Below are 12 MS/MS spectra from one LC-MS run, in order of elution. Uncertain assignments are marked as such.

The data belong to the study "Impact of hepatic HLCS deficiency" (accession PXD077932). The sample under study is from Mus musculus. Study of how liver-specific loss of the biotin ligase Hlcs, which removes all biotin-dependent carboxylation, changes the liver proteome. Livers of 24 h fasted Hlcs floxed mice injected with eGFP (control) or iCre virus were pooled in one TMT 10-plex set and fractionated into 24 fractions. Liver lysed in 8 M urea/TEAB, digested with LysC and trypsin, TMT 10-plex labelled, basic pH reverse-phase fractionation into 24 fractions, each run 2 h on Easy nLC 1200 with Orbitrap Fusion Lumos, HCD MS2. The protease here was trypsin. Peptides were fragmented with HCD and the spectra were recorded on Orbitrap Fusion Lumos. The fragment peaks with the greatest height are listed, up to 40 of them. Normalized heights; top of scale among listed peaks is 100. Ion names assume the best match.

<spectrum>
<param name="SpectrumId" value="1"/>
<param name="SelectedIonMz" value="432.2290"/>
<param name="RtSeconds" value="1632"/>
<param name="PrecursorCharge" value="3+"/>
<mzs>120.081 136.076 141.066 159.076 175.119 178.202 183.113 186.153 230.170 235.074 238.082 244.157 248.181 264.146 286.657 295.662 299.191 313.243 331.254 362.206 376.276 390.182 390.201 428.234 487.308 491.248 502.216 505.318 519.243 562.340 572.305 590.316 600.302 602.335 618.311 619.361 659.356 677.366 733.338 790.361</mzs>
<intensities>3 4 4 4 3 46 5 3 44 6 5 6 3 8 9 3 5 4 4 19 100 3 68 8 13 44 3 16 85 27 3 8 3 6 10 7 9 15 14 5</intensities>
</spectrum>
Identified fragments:
- y1 +K[+229.1629], 376.276
- y2 +E, 505.318
- y3 +G, 562.340
- y4 +N[+0.9840], 677.366
- b1 +[+229.1629]-C[+57.0215], 390.201
- b2 +E, 519.243
- b3 +V, 618.311
- b4 +N[+0.9840], 733.338
- b5 +G, 790.361
- y2-H2O, 487.308
- y2-H2O^2+, 244.157
- y4-H2O, 659.356
- b3-H2O, 600.302
- a1, 362.206
- a2, 491.248
- a3, 590.316
- cleaved tag, 230.170
Peptide: [+229.1629]-C[+57.0215]EVN[+0.9840]GEK[+229.1629]
Confidence in the match: near certain, 99%
Calculated monoisotopic mass: 1293.6640 Da
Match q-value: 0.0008

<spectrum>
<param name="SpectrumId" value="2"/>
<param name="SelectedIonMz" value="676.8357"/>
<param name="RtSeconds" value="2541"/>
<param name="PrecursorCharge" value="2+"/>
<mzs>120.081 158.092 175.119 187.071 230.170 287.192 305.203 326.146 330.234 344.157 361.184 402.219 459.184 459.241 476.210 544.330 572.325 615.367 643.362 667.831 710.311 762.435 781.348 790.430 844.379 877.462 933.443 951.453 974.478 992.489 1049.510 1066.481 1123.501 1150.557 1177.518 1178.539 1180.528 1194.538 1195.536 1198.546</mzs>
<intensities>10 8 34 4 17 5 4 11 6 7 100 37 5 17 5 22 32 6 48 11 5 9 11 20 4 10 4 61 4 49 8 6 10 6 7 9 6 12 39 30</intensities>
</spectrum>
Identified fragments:
- y1 +R, 175.119
- y3 +GE, 361.184
- y4 +D, 476.210
- y6 +FS, 710.311
- y7 +A, 781.348
- y9 +GI, 951.453
- y10 +N[+0.9840], 1066.481
- b1 +[+229.1629]-G, 287.192
- b2 +N[+0.9840], 402.219
- b3 +G, 459.241
- b4 +I, 572.325
- b5 +A, 643.362
- b6 +F, 790.430
- b7 +S, 877.462
- b8 +D, 992.489
- b9 +G, 1049.510
- y1-NH3, 158.092
- y3-NH3, 344.157
- y4-NH3, 459.184
- y9-H2O, 933.443
- b8-H2O, 974.478
- a4, 544.330
- a5, 615.367
- a6, 762.435
- precursor-H2O^2+, 667.831
- int. GE, 187.071
- Imm-F, 120.081
- cleaved tag, 230.170
Peptide: [+229.1629]-GN[+0.9840]GIAFSDGER
Confidence in the match: near certain, 99%
Calculated monoisotopic mass: 1351.6571 Da
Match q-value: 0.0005

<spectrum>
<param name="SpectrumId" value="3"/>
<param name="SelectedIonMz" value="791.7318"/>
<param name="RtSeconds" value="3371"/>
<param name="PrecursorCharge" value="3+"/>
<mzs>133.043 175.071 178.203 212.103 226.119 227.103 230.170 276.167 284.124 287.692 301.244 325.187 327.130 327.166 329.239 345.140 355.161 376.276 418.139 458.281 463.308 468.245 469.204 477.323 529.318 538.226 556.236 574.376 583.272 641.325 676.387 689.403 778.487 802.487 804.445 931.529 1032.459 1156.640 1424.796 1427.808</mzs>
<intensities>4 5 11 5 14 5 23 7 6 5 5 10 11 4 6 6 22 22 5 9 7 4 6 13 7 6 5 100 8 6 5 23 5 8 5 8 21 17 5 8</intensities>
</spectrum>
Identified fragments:
- y1 +K[+229.1629], 376.276
- y2 +T, 477.323
- y3 +P, 574.376
- y3^2+, 287.692
- y4 +D, 689.403
- y5 +I, 802.487
- y6 +E, 931.529
- y8 +PQ, 1156.640
- b2 +SS, 175.071
- b4-H2O, 418.139
- int. PQ, 226.119
- int. PE, 227.103
- int. PEG, 284.124
- int. PQE, 355.161
- int. LPQE, 468.245
- int. PEGAN, 469.204
- int. PEGANS, 556.236
- int. PQEID, 583.272
- Imm-C(cam), 133.043
- cleaved tag, 230.170
Peptide: SSC[+57.0215]TLPEGANSLPQEIDPTK[+229.1629]
Confidence in the match: very likely, 90%
Calculated monoisotopic mass: 2372.1732 Da
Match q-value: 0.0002

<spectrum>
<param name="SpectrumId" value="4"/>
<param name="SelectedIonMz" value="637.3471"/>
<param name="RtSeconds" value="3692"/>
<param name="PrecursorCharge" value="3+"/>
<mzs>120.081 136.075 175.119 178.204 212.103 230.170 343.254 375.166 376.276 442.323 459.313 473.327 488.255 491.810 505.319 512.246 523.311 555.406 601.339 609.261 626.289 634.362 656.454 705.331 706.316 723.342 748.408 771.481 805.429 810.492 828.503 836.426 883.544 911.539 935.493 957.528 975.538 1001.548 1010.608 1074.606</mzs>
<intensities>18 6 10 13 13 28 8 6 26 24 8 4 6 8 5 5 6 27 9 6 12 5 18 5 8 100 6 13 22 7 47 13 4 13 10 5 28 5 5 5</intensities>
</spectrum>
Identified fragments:
- y1 +R, 175.119
- y4 +YSS, 512.246
- y5 +N, 626.289
- y6 +P, 723.342
- y7 +I, 836.426
- y8 +V, 935.493
- b1 +[+229.1629]-L, 343.254
- b2 +V, 442.323
- b3 +I, 555.406
- b4 +T, 656.454
- b5 +N[+0.9840], 771.481
- b6 +G, 828.503
- b7 +M[+15.9949], 975.538
- b8 +V, 1074.606
- y5-NH3, 609.261
- y6-H2O, 705.331
- y6-NH3, 706.316
- b6-H2O, 810.492
- b7-CH4SO, 911.539
- b7-H2O, 957.528
- b8-CH4SO, 1010.608
- int. PN, 212.103
- int. PNY, 375.166
- Imm-Y, 136.075
- cleaved tag, 230.170
Peptide: [+229.1629]-LVITN[+0.9840]GM[+15.9949]VIPNYSSR
Confidence in the match: near certain, 99%
Calculated monoisotopic mass: 1909.0182 Da
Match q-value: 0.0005

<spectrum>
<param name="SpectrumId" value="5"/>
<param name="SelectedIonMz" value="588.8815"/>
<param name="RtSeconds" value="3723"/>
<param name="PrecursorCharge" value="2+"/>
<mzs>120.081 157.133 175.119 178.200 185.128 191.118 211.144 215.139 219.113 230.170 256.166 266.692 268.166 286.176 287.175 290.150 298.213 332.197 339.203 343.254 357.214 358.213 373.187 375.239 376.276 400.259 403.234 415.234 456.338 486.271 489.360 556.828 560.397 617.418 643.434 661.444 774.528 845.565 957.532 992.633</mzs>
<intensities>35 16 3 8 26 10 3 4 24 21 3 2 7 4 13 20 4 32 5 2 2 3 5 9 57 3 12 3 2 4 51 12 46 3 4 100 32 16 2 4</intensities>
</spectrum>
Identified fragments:
- y1 +K[+229.1629], 376.276
- y2 +I, 489.360
- y3 +A, 560.397
- y4 +T, 661.444
- y5 +I, 774.528
- y6 +A, 845.565
- y7 +F, 992.633
- b2 +IA, 185.128
- b3 +F, 332.197
- b4 +A, 403.234
- y4-H2O, 643.434
- a2, 157.133
- a4, 375.239
- int. AF-CO, 191.118
- int. IT, 215.139
- int. AF, 219.113
- int. AIT-H2O, 268.166
- int. AIT, 286.176
- int. AFA, 290.150
- int. AITA, 357.214
- Imm-F, 120.081
- cleaved tag, 230.170
Peptide: IAFAITAIK[+229.1629]
Confidence in the match: near certain, 99%
Calculated monoisotopic mass: 1175.7481 Da
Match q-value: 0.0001

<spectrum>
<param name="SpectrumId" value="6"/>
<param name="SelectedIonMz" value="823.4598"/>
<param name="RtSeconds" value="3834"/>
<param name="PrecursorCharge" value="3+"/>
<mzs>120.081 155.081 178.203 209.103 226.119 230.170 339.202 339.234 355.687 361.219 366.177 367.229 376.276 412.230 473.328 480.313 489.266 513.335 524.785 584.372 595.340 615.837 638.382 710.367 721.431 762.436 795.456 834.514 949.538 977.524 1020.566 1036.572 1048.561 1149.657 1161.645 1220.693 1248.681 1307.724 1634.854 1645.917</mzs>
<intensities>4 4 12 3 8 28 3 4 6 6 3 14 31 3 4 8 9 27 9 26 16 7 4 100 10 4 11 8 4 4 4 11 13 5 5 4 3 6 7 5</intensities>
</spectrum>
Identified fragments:
- y1 +K[+229.1629], 376.276
- y2 +H, 513.335
- y3 +A, 584.372
- y4 +H, 721.431
- y4^2+, 361.219
- y5 +L, 834.514
- y6 +D, 949.538
- y7 +S, 1036.572
- y8 +L, 1149.657
- y9 +A, 1220.693
- y10 +S, 1307.724
- y14, 1645.917
- b1 +[+229.1629]-H, 367.229
- b2 +L, 480.313
- b3 +D, 595.340
- b4 +D, 710.367
- b4^2+, 355.687
- b5^2+ +L, 412.230
- b7 +PG, 977.524
- b7^2+, 489.266
- b8 +A, 1048.561
- b8^2+, 524.785
- b9 +L, 1161.645
- b10 +S, 1248.681
- b14, 1634.854
- b10-H2O^2+, 615.837
- a1, 339.234
- a8, 1020.566
- int. PG, 155.081
- int. HA, 209.103
- int. PGA, 226.119
- int. LPGA, 339.202
- int. DLH, 366.177
- cleaved tag, 230.170
Peptide: [+229.1629]-HLDDLPGALSALSDLHAHK[+229.1629]
Confidence in the match: near certain, 99%
Calculated monoisotopic mass: 2467.3589 Da
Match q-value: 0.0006

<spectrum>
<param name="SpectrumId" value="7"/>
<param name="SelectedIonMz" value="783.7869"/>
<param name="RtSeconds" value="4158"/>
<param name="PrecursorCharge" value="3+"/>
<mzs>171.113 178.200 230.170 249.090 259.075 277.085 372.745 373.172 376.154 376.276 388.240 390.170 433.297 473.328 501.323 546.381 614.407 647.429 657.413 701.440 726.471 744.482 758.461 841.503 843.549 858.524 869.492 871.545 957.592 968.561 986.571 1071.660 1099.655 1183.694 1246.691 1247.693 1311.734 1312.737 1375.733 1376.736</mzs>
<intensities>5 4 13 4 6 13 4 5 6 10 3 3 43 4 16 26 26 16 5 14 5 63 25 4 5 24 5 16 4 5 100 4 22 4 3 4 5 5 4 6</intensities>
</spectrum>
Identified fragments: none made
Peptide: unknown

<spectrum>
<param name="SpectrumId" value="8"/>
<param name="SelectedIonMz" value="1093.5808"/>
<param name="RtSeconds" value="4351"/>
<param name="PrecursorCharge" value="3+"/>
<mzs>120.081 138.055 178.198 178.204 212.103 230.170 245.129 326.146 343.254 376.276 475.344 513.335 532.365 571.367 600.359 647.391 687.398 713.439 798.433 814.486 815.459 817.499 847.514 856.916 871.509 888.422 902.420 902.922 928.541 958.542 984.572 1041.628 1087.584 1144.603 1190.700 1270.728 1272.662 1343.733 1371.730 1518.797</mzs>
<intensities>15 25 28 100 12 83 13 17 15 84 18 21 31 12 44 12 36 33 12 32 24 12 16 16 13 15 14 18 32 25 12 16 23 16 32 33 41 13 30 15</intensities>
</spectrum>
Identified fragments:
- y1 +K[+229.1629], 376.276
- y2 +H, 513.335
- y4 +SS, 687.398
- y5 +Q, 815.459
- y6 +L, 928.541
- y7 +L, 1041.628
- y9 +TQ, 1270.728
- b1 +[+229.1629]-L, 343.254
- b3 +QE, 600.359
- b4 +L, 713.439
- b5 +T, 814.486
- b6 +G, 871.509
- b7 +S, 958.542
- b8 +E, 1087.584
- b9 +G, 1144.603
- b10 +Q, 1272.662
- b11 +V, 1371.730
- b12 +F, 1518.797
- y5-NH3, 798.433
- a11, 1343.733
- Imm-F, 120.081
- cleaved tag, 230.170
Peptide: [+229.1629]-LQELTGSEGQVFM[+15.9949]ENVTQLLQSSHK[+229.1629] as its M+1 isotope
Confidence in the match: near certain, 98%
Calculated monoisotopic mass: 3276.7066 Da
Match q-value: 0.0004

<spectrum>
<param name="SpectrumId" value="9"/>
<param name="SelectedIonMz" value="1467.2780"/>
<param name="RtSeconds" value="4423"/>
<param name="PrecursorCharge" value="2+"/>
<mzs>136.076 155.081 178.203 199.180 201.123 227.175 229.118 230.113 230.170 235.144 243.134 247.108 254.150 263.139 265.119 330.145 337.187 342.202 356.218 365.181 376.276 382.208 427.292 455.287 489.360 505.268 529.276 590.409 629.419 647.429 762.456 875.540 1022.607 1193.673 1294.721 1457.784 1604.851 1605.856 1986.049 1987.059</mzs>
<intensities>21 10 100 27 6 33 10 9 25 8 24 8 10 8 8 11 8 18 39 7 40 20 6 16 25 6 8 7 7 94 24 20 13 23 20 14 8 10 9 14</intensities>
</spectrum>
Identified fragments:
- y1 +K[+229.1629], 376.276
- y2 +L, 489.360
- y3 +T, 590.409
- y4 +G, 647.429
- y5 +D, 762.456
- y6 +L, 875.540
- y7 +F, 1022.607
- y9 +GN, 1193.673
- y10 +T, 1294.721
- y11 +Y, 1457.784
- y12 +F, 1604.851
- y16, 1986.049
- b2 +IL, 227.175
- b3 +E, 356.218
- b4 +V, 455.287
- y4-H2O, 629.419
- a2, 199.180
- a4, 427.292
- int. PG, 155.081
- int. EV-CO, 201.123
- int. EV, 229.118
- int. TQ, 230.113
- int. VY-CO, 235.144
- int. LE, 243.134
- int. YT-H2O, 247.108
- int. PGV, 254.150
- int. VY, 263.139
- int. YT, 265.119
- int. LEV, 342.202
- int. QPGV, 382.208
- int. LEVY, 505.268
- int. PGVQF, 529.276
- Imm-Y, 136.076
- cleaved tag, 230.170
- y12 isotope, 1605.856
- y16 isotope, 1987.059
Peptide: ILEVYTTQPGVQFYTGNFLDGTLK[+229.1629]
Confidence in the match: near certain, 99%
Calculated monoisotopic mass: 2932.5425 Da
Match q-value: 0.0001

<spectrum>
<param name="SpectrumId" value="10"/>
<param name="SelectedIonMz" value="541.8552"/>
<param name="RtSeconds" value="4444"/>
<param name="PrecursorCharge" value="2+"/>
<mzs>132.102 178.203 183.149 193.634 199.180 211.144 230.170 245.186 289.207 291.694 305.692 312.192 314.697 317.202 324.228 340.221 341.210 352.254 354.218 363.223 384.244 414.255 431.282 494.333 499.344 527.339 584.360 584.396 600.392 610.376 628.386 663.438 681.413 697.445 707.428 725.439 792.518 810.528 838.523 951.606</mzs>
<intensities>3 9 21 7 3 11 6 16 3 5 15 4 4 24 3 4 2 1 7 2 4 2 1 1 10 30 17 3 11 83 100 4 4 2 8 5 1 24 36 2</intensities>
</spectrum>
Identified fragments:
- y1 +L, 132.102
- y2 +L, 245.186
- b1 +[+229.1629]-S, 317.202
- b2 +P, 414.255
- b3 +L, 527.339
- b4 +T, 628.386
- b5 +P, 725.439
- b6 +I, 838.523
- b7 +L, 951.606
- b4-H2O, 610.376
- b5-H2O, 707.428
- a1, 289.207
- a3, 499.344
- a4, 600.392
- a5, 697.445
- a6, 810.528
- int. PL-CO, 183.149
- int. PL, 211.144
- int. PLT, 312.192
- int. PIL, 324.228
- cleaved tag, 230.170
Peptide: [+229.1629]-SPLTPILL
Confidence in the match: near certain, 99%
Calculated monoisotopic mass: 1081.6950 Da
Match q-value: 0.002

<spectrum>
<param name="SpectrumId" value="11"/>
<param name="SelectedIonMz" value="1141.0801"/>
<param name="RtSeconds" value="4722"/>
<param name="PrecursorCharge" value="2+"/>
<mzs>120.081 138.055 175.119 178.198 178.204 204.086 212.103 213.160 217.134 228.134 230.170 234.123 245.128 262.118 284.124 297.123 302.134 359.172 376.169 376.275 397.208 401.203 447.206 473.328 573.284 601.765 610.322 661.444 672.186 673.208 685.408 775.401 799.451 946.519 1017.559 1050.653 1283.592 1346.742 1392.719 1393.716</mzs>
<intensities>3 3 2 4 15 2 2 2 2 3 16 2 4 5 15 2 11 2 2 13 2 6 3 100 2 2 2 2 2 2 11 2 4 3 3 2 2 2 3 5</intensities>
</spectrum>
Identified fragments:
- y1 +K[+229.1629], 376.275
- y2 +P, 473.328
- y4 +PD, 685.408
- y5 +N, 799.451
- y6 +F, 946.519
- y7 +A, 1017.559
- y10 +PFM, 1392.719
- b3 +DSV, 302.134
- b4 +V, 401.203
- b7 +LNF, 775.401
- b3-H2O, 284.124
- b6-H2O, 610.322
- int. NP, 212.103
- int. VL, 213.160
- int. PF-CO, 217.134
- int. LN, 228.134
- int. NF-CO, 234.123
- int. PF, 245.128
- int. NF, 262.118
- int. FNP, 359.172
- int. PFM, 376.169
- int. PFMA, 447.206
- Imm-F, 120.081
- cleaved tag, 230.170
- y10 isotope, 1393.716
Peptide: DSVVLNFNPFMAFNPDPK[+229.1629]
Confidence in the match: near certain, 99%
Calculated monoisotopic mass: 2280.1452 Da
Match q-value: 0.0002

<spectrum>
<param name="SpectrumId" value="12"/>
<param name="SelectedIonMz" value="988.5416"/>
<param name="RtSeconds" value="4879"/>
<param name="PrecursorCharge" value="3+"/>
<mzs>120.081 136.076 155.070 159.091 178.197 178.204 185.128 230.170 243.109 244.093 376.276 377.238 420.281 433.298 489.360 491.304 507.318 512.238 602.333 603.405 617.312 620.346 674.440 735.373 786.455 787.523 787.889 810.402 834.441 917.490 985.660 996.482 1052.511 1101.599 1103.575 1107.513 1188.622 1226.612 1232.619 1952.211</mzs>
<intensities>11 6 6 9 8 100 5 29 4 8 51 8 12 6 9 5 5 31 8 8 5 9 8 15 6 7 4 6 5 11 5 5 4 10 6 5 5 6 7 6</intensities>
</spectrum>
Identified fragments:
- y1 +K[+229.1629], 376.276
- y2 +I, 489.360
- y3 +N, 603.405
- y4 +A, 674.440
- y5 +L, 787.523
- y7 +VV, 985.660
- b3 +[+229.1629]-KED, 602.333
- b5 +IA, 786.455
- b6 +M, 917.490
- b7 +W, 1103.575
- b8 +E, 1232.619
- b11^2+ +VNE, 787.889
- Imm-F, 120.081
- Imm-W, 159.091
- cleaved tag, 230.170
Peptide: [+229.1629]-KEDIAMWEVNEAFSVVVLANIK[+229.1629]
Confidence in the match: toss-up, 45%
Next best: K[+229.1629]EDIAMWEVNEAFSVVVLANIK[+229.1629] (toss-up, 45%)